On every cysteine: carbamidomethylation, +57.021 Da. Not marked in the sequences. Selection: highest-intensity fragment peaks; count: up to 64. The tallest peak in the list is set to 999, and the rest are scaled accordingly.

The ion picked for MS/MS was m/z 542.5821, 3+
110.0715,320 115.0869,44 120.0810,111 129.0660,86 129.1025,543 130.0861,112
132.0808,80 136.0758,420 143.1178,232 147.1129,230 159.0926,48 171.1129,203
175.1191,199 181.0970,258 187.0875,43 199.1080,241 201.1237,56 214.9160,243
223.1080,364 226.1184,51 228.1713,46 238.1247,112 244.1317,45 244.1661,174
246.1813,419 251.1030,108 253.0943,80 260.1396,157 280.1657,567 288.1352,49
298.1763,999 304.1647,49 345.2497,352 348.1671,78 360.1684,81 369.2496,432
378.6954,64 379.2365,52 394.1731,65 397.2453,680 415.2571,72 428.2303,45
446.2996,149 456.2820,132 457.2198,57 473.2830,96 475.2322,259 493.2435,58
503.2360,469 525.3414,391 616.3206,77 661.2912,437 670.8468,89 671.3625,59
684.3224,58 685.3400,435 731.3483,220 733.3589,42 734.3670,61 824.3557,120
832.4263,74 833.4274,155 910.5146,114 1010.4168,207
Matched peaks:
immonium H: 110.0715
immonium Y: 136.0758
y1: 175.1191
b2: 253.0943
y2: 304.1647
b3-H2O: 348.1671
y4-H2O: 457.2198
y4: 475.2322
b4: 503.2360
b5: 616.3206
y6: 661.2912
b6: 731.3483
y7: 824.3557
y9: 1010.4168
Peptide candidates:
- HDLHIS(+27.99)AYGEGNER (strong, 90%)
PTMs: formylation on S6 | Molecular formula: C68H100N22O25 | Calculated monoisotopic mass: 1624.7230 Da | Error: +0.9 ppm | Explained intensity: 24% | Backbone bonds with an ion: 9 of 13 | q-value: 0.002 | Source protein: Glutamine synthetase (LOC100842712, I1J2T4) | Organism: Brachypodium distachyon | Neutral mass: 1624.724 Da

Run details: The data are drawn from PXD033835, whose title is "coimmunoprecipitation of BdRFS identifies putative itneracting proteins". The biological source of the sample is Brachypodium distachyon. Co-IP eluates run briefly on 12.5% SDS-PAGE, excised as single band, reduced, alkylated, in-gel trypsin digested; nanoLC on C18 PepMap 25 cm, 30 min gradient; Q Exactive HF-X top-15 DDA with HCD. Sample conditions: material: leaf; health: healthy; extract: co-immunoprecipitation eluate, in-gel trypsin digest. The sample was digested using trypsin. Fragments with a clear isotope pattern were recalculated as singly charged ions.